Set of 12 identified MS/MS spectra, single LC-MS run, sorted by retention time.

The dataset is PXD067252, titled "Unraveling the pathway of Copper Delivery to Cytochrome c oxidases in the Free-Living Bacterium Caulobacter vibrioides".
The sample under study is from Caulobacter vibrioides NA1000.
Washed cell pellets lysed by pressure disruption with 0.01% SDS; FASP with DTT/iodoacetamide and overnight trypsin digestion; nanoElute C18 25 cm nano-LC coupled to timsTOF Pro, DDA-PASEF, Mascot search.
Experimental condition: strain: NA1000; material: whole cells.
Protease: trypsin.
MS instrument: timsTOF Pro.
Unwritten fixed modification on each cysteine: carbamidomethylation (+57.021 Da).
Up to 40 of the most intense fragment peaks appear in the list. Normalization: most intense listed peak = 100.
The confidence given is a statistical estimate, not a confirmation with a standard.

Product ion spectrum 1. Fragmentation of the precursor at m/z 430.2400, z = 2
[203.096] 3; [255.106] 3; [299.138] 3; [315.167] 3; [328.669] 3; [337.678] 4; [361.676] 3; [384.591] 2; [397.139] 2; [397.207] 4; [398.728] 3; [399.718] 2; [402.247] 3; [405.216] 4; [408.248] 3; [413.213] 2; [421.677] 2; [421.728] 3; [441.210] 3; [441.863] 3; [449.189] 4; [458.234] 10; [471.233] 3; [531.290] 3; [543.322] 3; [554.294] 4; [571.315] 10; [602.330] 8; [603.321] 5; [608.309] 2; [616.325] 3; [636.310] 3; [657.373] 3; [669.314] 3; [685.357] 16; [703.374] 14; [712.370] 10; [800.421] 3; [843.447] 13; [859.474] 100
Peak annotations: 402.247 -> y(3) | 531.290 -> y(4) | 602.330 -> y(5) | 703.374 -> y(6) | 458.234 -> b(4) | 571.315 -> b(5) | 685.357 -> b(6) | 441.210 -> b(4)-17 | 554.294 -> b(5)-17 | 543.322 -> a(5) | 657.373 -> a(6) | 421.728 -> precursor-17(2+) | 859.474 -> precursor
Call: RTAELNR
P(correct): 99%
Mass error: -2.0 ppm; Explained intensity: 64%; Residues whose order the peaks leave open: none

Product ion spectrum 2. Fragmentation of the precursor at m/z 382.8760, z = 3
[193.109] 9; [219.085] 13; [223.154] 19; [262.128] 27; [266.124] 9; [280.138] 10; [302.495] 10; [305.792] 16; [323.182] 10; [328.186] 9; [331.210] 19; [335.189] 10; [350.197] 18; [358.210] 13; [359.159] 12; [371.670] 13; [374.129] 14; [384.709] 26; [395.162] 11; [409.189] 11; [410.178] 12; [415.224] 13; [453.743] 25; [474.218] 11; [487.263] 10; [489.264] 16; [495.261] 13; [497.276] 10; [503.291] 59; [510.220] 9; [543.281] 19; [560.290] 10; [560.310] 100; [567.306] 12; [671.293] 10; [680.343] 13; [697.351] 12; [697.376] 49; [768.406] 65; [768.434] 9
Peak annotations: 503.291 -> y(5) | 560.310 -> y(6) | 697.376 -> y(7) | 768.406 -> y(8) | 384.709 -> y(8)(2+) | 302.495 -> y(9)(3+) | 415.224 -> y(4)-17 | 543.281 -> y(6)-17 | 680.343 -> y(7)-17 | 697.351 -> b(8)-18 | 266.124 -> internal-AHG | 280.138 -> internal-AAH
Call: VAAHAHGASGIR
P(correct): 90%
Mass error: +0.7 ppm; Explained intensity: 51%; Residues whose order the peaks leave open: V1-A3, A8-R12

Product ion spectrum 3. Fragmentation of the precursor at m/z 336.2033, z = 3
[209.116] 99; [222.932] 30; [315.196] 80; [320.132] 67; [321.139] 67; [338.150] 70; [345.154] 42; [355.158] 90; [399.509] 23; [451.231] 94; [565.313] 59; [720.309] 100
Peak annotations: 338.150 -> b(3) | 451.231 -> b(4) | 320.132 -> b(3)-18
Call: HAELLKPAK
P(correct): 85%
Mass error: -9.0 ppm; Explained intensity: 28%; Residues whose order the peaks leave open: H1-E3, L5-K9

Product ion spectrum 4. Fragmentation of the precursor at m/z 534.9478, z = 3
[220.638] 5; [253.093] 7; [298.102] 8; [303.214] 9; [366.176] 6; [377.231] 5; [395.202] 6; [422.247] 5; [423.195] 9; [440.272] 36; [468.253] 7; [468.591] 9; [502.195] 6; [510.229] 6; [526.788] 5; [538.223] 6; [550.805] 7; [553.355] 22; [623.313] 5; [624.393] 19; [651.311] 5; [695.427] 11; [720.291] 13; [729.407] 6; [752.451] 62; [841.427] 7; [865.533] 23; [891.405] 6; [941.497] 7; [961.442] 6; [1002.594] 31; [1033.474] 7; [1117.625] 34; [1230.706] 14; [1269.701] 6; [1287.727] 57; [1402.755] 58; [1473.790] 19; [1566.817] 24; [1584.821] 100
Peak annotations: 303.214 -> y(2) | 440.272 -> y(3) | 220.638 -> y(3)(2+) | 553.355 -> y(4) | 624.393 -> y(5) | 695.427 -> y(6) | 752.451 -> y(7) | 865.533 -> y(8) | 1002.594 -> y(9) | 1117.625 -> y(10) | 1230.706 -> y(11) | 1287.727 -> y(12) | 1402.755 -> y(13) | 468.253 -> y(13)(3+) | 1473.790 -> y(14) | 550.805 -> y(10)-17(2+) | 298.102 -> b(3)-18 | 720.291 -> b(7)-18 | 961.442 -> b(10)-18 | 253.093 -> internal-DH | 366.176 -> internal-LDH | 423.195 -> internal-GLDH | 468.591 -> y(13)(3+) isotope
Call: EADGLDHLGAAIHKR
P(correct): 99%
Mass error: -3.6 ppm; Explained intensity: 69%; Residues whose order the peaks leave open: K14-R15

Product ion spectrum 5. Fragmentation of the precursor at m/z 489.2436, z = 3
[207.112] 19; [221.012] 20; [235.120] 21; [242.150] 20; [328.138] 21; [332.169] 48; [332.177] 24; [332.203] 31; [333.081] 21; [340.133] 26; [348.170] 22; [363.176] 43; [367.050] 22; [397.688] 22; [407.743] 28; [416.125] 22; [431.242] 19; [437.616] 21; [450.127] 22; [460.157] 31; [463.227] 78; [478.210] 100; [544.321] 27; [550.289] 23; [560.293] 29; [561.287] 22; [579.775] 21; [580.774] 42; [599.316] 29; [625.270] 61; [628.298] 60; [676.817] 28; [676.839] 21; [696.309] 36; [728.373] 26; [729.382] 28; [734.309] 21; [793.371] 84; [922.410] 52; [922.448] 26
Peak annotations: 363.176 -> y(3) | 478.210 -> y(4) | 625.270 -> y(5) | 696.309 -> y(6) | 793.371 -> y(7) | 922.410 -> y(8) | 579.775 -> y(10)(2+) | 628.298 -> y(11)(2+) | 676.817 -> y(12)(2+) | 544.321 -> b(5) | 332.169 -> internal-PPH | 463.227 -> internal-PHVE
Call: LPPHVEPAFDGMR
P(correct): 99%
Mass error: -6.4 ppm; Explained intensity: 48%; Residues whose order the peaks leave open: H4-V5, G11-R13

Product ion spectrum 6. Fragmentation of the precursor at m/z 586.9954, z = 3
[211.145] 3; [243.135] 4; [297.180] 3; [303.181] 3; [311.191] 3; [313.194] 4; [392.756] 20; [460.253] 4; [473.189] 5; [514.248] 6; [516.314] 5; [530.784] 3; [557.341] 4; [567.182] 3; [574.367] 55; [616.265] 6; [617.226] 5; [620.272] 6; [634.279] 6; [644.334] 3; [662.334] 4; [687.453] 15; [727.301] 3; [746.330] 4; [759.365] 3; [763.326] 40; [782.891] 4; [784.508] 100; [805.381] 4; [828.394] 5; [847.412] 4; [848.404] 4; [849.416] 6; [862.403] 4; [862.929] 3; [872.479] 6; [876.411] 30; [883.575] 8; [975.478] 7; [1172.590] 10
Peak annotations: 574.367 -> y(5) | 687.453 -> y(6) | 784.508 -> y(7) | 392.756 -> y(7)(2+) | 883.575 -> y(8) | 634.279 -> b(6) | 763.326 -> b(7) | 876.411 -> b(8) | 975.478 -> b(9) | 557.341 -> y(5)-17 | 211.145 -> internal-PI | 243.135 -> internal-EI | 473.189 -> internal-DDEI
Call: AGKFDDEIVPITIKGR
P(correct): 90%
Mass error: -1.8 ppm; Explained intensity: 72%; Residues whose order the peaks leave open: A1-D6, T12-R16

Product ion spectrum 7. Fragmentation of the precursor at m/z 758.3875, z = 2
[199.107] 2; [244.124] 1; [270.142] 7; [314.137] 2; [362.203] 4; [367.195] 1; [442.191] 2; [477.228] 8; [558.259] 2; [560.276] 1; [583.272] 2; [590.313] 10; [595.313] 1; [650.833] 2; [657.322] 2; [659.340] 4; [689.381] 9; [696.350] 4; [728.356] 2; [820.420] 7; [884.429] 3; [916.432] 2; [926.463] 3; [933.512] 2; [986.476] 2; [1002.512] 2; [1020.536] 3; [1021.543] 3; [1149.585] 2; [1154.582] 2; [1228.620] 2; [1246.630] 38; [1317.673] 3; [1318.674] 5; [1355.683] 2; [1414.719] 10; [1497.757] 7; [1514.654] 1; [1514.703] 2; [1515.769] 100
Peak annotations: 362.203 -> y(3) | 477.228 -> y(4) | 590.313 -> y(5) | 689.381 -> y(6) | 820.420 -> y(7) | 933.512 -> y(8) | 1020.536 -> y(9) | 1149.585 -> y(10) | 1246.630 -> y(11) | 1317.673 -> y(12) | 659.340 -> y(12)(2+) | 1414.719 -> y(13) | 199.107 -> b(2) | 270.142 -> b(3) | 367.195 -> b(4) | 583.272 -> b(6) | 696.350 -> b(7) | 926.463 -> b(9) | 1154.582 -> b(11) | 1228.620 -> y(11)-18 | 650.833 -> y(12)-17(2+) | 1021.543 -> b(10)-18 | 1515.769 -> precursor | 314.137 -> internal-PES | 558.259 -> internal-PESIM | 657.322 -> internal-PESIMV
Call: TPAPESIMVIDTNK
P(correct): 99%
Mass error: -3.0 ppm; Explained intensity: 88%; Residues whose order the peaks leave open: T12-K14

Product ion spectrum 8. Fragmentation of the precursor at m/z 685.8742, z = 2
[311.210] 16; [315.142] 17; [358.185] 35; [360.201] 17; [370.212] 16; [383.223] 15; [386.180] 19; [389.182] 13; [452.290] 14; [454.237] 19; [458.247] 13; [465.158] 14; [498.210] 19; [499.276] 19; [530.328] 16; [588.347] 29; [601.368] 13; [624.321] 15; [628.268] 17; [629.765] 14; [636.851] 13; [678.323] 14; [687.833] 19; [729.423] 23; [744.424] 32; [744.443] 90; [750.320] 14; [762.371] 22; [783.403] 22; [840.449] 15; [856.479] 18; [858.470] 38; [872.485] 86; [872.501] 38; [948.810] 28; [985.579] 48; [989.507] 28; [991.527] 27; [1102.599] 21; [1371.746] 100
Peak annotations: 588.347 -> y(6) | 744.443 -> y(8) | 872.501 -> y(9) | 985.579 -> y(10) | 386.180 -> b(4) | 499.276 -> b(5) | 783.403 -> b(8) | 358.185 -> a(4)
Call: AAGWLQGVASALAR
P(correct): 90%
Mass error: -9.3 ppm; Explained intensity: 29%; Residues whose order the peaks leave open: A1-W4, G7-V8, A9-R14

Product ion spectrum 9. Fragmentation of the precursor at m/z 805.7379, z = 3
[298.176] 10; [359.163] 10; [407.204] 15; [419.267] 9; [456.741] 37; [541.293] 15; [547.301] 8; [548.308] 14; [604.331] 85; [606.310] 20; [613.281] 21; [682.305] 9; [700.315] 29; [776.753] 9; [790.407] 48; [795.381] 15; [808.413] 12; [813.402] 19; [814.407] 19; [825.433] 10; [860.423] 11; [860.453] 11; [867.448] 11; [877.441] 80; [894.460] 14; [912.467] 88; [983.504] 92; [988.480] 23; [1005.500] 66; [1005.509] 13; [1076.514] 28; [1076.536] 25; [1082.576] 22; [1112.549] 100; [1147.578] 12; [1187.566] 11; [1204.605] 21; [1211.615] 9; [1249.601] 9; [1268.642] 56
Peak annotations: 604.331 -> y(6) | 790.407 -> y(7) | 877.441 -> y(8) | 1005.500 -> y(9) | 1076.536 -> y(10) | 1147.578 -> y(11) | 1204.605 -> y(12) | 298.176 -> b(3) | 700.315 -> b(7) | 813.402 -> b(8) | 912.467 -> b(9) | 983.504 -> b(10) | 1112.549 -> b(11) | 1211.615 -> b(12) | 1268.642 -> b(13) | 860.423 -> y(8)-17 | 988.480 -> y(9)-17 | 1187.566 -> y(12)-17 | 682.305 -> b(7)-18 | 795.381 -> b(8)-18 | 894.460 -> b(9)-18 | 613.281 -> internal-PLSADE | 814.407 -> b(8) isotope
Call: SPLSADELVAEVGAAQSWGEATVK
P(correct): 98%
Mass error: -1.9 ppm; Explained intensity: 77%; Residues whose order the peaks leave open: S1-L3, S4-E7, G19-K24

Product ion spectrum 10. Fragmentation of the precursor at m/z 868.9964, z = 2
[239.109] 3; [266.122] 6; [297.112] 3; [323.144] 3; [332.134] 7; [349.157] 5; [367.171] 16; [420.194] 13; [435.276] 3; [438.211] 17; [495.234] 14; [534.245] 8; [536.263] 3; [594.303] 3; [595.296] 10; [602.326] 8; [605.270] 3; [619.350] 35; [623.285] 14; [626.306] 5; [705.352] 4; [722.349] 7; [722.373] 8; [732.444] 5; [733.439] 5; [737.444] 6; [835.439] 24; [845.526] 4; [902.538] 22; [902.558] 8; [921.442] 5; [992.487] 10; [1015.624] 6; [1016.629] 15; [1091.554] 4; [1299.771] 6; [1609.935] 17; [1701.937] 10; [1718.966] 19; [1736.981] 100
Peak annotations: 435.276 -> y(3) | 619.350 -> y(5) | 732.444 -> y(6) | 845.526 -> y(7) | 902.538 -> y(8) | 1015.624 -> y(9) | 1299.771 -> y(13) | 266.122 -> b(3) | 367.171 -> b(4) | 438.211 -> b(5) | 495.234 -> b(6) | 623.285 -> b(8) | 722.349 -> b(9) | 835.439 -> b(10) | 602.326 -> y(5)-17 | 349.157 -> b(4)-18 | 420.194 -> b(5)-18 | 534.245 -> b(7)-18 | 605.270 -> b(8)-18 | 1736.981 -> precursor
Call: GAHTAGGAVLGIIPSFLR
P(correct): 99%
Mass error: +2.8 ppm; Explained intensity: 68%; Residues whose order the peaks leave open: G1-H3, G7-A8, P14-S15, F16-R18

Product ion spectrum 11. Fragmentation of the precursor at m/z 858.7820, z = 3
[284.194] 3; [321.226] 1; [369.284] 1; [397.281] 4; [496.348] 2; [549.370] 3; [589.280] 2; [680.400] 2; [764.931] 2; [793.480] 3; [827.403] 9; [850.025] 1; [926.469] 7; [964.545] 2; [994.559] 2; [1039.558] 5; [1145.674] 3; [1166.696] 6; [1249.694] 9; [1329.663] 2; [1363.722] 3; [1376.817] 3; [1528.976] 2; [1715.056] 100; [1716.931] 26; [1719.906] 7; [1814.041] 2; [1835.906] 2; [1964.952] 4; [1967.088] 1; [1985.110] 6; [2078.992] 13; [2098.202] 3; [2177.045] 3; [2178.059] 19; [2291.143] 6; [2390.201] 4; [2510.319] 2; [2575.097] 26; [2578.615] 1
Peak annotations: 1145.674 -> y(10) | 1835.906 -> y(16) | 1964.952 -> y(17) | 2078.992 -> y(18) | 2178.059 -> y(19) | 2291.143 -> y(20) | 2390.201 -> y(21) | 284.194 -> b(3) | 397.281 -> b(4) | 496.348 -> b(5) | 369.284 -> a(4)
Call: ALVLVNECAGWSEVGSLFLRPEK
P(correct): 90%
Mass error: -2.7 ppm; Explained intensity: 20%; Residues whose order the peaks leave open: A1-L2, C8-E13, V14-K23

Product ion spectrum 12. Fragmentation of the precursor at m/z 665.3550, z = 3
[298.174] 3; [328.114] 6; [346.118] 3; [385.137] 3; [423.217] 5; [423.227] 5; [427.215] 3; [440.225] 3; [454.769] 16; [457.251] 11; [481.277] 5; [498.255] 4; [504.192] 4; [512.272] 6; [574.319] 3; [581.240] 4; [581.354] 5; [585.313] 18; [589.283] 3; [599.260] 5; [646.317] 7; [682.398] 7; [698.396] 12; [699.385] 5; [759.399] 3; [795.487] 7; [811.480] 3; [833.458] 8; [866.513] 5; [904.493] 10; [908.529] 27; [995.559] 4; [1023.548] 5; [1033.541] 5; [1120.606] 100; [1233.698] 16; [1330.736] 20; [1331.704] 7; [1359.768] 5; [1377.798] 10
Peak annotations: 581.354 -> y(5) | 682.398 -> y(6) | 795.487 -> y(7) | 866.513 -> y(8) | 995.559 -> y(9) | 1377.798 -> y(13) | 574.319 -> y(16)(3+) | 504.192 -> b(5) | 1359.768 -> y(13)-18 | 385.137 -> b(4)-18 | 599.260 -> b(6)-18
Call: GTDETIPTLAEALTVIGHR
P(correct): 90%
Mass error: -2.4 ppm; Explained intensity: 16%; Residues whose order the peaks leave open: G1-D3, E4-T5, P7-A10, V15-R19